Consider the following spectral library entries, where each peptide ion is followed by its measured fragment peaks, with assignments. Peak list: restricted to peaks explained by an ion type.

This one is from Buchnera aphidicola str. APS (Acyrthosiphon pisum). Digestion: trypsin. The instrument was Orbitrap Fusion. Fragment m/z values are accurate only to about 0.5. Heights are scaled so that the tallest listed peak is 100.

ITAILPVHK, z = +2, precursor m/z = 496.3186
{129.18, 20.9} (y1-H2O)
{147.18, 12.5} (y1)
{187.20, 48.4} (a2)
{197.09, 37.3} (b2-H2O)
{215.16, 21.1} (b2)
{266.17, 20.4} (y2-H2O)
{268.26, 21.7} (b3-H2O)
{284.27, 42.5} (y2)
{286.22, 17.0} (b3)
{439.97, 12.3} (y8(2+))
{480.33, 100.0} (y4)
{593.45, 49.7} (y5)
{594.38, 11.1} (y5+i)
{706.50, 36.1} (y6)
{777.52, 58.2} (y7)
{778.46, 18.0} (y7+i)
{878.60, 41.0} (y8)
Confidence in the match: 99%

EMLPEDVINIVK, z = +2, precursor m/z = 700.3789
{129.17, 14.5} (y1-H2O)
{147.09, 18.8} (y1)
{228.17, 18.3} (y2-H2O)
{233.08, 69.6} (a2)
{243.12, 14.9} (b2-H2O)
{246.20, 13.5} (y2)
{261.09, 73.7} (b2)
{341.35, 19.5} (y3-H2O)
{454.24, 7.2} (b4-NH3)
{473.33, 23.7} (y4)
{513.88, 68.9} (y9(2+))
{570.44, 12.5} (y10(2+))
{586.48, 13.7} (y5)
{685.56, 10.1} (y6)
{800.59, 23.7} (y7)
{929.62, 20.4} (y8)
{930.64, 8.1} (y8+i)
{1026.67, 100.0} (y9)
{1027.60, 24.3} (y9+i)
{1139.82, 9.0} (y10)
Confidence in the match: 99%